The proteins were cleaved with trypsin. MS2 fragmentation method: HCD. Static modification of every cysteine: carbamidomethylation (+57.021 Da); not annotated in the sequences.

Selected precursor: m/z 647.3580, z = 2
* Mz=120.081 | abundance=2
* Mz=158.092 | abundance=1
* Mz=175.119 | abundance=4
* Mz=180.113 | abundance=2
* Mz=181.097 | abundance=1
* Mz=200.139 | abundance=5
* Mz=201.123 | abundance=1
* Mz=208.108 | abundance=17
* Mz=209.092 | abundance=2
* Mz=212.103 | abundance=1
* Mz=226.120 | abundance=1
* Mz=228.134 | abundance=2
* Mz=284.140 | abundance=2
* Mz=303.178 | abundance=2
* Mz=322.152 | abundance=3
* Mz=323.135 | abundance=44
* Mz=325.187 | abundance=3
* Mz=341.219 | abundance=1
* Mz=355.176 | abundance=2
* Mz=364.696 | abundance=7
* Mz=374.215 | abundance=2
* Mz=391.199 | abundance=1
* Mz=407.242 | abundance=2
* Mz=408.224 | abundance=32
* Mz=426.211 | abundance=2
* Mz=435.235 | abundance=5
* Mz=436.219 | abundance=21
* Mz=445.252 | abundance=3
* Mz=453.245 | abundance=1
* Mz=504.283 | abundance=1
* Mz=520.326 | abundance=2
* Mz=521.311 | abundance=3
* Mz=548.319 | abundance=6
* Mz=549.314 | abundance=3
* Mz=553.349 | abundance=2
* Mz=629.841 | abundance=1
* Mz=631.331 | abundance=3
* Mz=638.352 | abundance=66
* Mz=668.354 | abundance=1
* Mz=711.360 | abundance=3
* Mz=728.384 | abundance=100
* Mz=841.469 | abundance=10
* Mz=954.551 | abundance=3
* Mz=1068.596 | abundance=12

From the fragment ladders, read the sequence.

The precursor sits at m/z 647.3580 with charge 2+, so the neutral mass is 1292.701 Da.

From a start of water plus a proton (19.018), the y ions read from the C-terminal end:
y1 175.119: +156.101 = R
y ion 303.178: +128.059 = a gap that may be Q, or A + G (this step gives no order)
y ion 374.215: +71.037 = A
y ion 445.252: +71.037 = A
y ion 631.331: +186.079 = W
y ion 728.384: +97.053 = P
y ion 841.469: +113.085 = L/I
y ion 954.551: +113.082 = L/I
y ion 1068.596: +114.045 = N
Last y -> MH+ (whole peptide): 225.11 = a gap that may be P + Q (this step gives no order)

b-ion series, N-terminus onward, starting at 1.007 (a proton):
b2 226.120: +225.113 = a gap that may be P + Q (this step gives no order)
b4 453.245: +227.125 = a gap that may be A + R, or L/I + N, or Q + V (this step gives no order)

These steps get as far as [225.113]NLLPWAA[128.059]R, leaving the gaps open. L is written for L/I.

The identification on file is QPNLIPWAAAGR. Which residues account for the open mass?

The gap of 225.113 is QP, calculated 225.111.
The gap of 128.059 is AG, calculated 128.059.
Its calculated mass is 1292.699 Da, and the precursor gives 1292.701.

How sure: 99%
Fragment matches: {"158.092": "y1-NH3+", "175.119": "y1+", "200.139": "internal-NL-CO", "208.108": "b2-H2O+", "209.092": "b2-NH3+", "212.103": "internal-PN", "226.120": "b2+", "228.134": "internal-NL", "284.140": "internal-PW", "303.178": "y3+", "322.152": "b3-H2O+", "323.135": "b3-NH3+", "325.187": "internal-PNL", "341.219": "internal-NLI", "355.176": "internal-PWA", "364.696": "y7++", "374.215": "y4+", "426.211": "internal-PWAA", "435.235": "b4-H2O+", "436.219": "b4-NH3+", "445.252": "y5+", "453.245": "b4+", "548.319": "b5-H2O+", "631.331": "y6+", "638.352": "precursor-H2O++", "711.360": "y7-NH3+", "728.384": "y7+", "841.469": "y8+", "954.551": "y9+", "1068.596": "y10+"}